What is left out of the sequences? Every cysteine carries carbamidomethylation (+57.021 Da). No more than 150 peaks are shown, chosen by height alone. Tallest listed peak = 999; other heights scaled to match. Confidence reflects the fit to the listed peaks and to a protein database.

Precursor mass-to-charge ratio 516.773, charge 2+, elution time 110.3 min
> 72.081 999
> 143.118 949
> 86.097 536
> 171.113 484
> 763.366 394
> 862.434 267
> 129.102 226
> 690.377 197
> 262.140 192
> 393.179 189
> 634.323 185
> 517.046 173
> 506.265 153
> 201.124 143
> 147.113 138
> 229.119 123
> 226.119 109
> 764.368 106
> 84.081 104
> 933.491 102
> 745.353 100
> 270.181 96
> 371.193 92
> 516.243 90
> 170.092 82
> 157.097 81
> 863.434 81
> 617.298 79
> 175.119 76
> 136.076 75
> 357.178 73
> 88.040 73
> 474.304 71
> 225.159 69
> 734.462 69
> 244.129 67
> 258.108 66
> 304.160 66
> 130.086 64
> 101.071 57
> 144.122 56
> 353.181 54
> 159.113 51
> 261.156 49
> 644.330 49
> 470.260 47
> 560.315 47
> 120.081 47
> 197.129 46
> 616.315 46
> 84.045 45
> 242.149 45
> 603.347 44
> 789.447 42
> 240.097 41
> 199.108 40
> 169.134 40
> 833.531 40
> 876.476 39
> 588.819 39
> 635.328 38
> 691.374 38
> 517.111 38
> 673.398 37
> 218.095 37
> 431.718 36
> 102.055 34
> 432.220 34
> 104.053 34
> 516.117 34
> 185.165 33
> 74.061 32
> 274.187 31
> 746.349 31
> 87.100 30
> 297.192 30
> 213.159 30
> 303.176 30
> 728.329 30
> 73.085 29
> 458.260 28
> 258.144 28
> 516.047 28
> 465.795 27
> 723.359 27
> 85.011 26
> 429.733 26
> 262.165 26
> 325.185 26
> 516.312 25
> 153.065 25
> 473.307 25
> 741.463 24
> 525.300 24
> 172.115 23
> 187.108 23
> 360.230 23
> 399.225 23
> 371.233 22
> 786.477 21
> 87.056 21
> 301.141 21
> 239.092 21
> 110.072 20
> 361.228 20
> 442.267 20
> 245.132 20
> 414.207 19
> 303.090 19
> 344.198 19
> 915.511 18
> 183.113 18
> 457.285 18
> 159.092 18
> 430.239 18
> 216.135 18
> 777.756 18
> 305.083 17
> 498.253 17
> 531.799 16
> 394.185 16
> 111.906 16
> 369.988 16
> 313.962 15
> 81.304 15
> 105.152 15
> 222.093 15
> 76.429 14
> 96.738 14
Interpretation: GLVEQLMDK (0.99)
Formula: C44H77N11O15S
Theoretical neutral mass: 1031.5321 Da
Share of listed intensity explained: 68%
Bond coverage: 7 of 8
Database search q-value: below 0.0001
Neutral mass: 1031.531 Da
Annotated peaks: 147.113 y(1), 262.140 y(2), 393.179 y(3), 506.265 y(4), 634.323 y(5), 763.366 y(6), 862.434 y(7), 431.718 y(7)(2+), 171.113 b(2), 270.181 b(3), 399.225 b(4), 129.102 y(1)-H2O, 130.086 y(1)-NH3, 244.129 y(2)-H2O, 616.315 y(5)-H2O, 617.298 y(5)-NH3, 745.353 y(6)-H2O, 143.118 a(2), 185.165 internal LV-CO, 201.124 internal VE-CO, 213.159 internal LV, 229.119 internal VE, 240.097 internal EQ-H2O, 242.149 internal QL, 245.132 internal LM, 258.108 internal EQ, 353.181 internal EQL-H2O, 357.178 internal VEQ, 371.193 internal EQL, 470.260 internal LVEQ, 72.081 V immonium, 84.045 E-H2O immonium, 84.081 K-NH3 immonium, 86.097 L/I immonium, 88.040 D immonium, 101.071 Q immonium, 102.055 E immonium, 104.053 M immonium, 73.085 V immonium iso1, 87.100 L/I immonium iso1, 144.122 a(2) iso1, 172.115 b(2) iso1, 394.185 y(3) iso1, 432.220 y(7)(2+) iso1, 635.328 y(5) iso1, 764.368 y(6) iso1, 863.434 y(7) iso1

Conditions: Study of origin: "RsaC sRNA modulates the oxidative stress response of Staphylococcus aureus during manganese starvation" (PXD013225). Organism of origin: Staphylococcus aureus. Experimental condition: material: cytoplasmic proteins; method: label-free nanoLC-MS/MS. The sample was digested using trypsin.